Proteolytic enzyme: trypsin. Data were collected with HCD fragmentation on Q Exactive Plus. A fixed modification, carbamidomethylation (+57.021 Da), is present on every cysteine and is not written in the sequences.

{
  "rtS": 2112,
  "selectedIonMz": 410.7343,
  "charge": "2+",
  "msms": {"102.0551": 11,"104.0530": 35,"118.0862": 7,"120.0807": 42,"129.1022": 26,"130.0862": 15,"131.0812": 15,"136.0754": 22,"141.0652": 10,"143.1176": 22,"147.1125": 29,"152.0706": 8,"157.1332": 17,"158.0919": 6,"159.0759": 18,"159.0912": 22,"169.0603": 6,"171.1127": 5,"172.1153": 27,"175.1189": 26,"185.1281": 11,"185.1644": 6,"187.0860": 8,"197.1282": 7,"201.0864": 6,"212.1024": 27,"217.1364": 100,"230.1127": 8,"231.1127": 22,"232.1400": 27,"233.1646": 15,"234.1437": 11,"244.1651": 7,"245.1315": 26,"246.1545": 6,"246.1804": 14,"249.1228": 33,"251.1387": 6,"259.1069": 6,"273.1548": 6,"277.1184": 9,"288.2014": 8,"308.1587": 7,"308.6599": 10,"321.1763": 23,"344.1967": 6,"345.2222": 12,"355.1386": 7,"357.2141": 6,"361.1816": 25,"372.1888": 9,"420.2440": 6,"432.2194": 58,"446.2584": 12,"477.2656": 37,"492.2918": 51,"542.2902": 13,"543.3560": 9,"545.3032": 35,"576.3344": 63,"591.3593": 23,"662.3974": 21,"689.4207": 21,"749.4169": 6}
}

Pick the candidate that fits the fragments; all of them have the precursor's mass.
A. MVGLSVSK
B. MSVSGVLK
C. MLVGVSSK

MLVGVSSK, listed as C.

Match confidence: secure, 99%
Peak annotations: 147.1125 is y1 | 234.1437 is y2 | 321.1763 is y3 | 420.2440 is y4 | 477.2656 is y5 | 576.3344 is y6 | 689.4207 is y7 | 245.1315 is b2 | 344.1967 is b3 | 129.1022 is y1-H2O | 130.0862 is y1-NH3 | 217.1364 is a2 | 104.0530 is imm(M)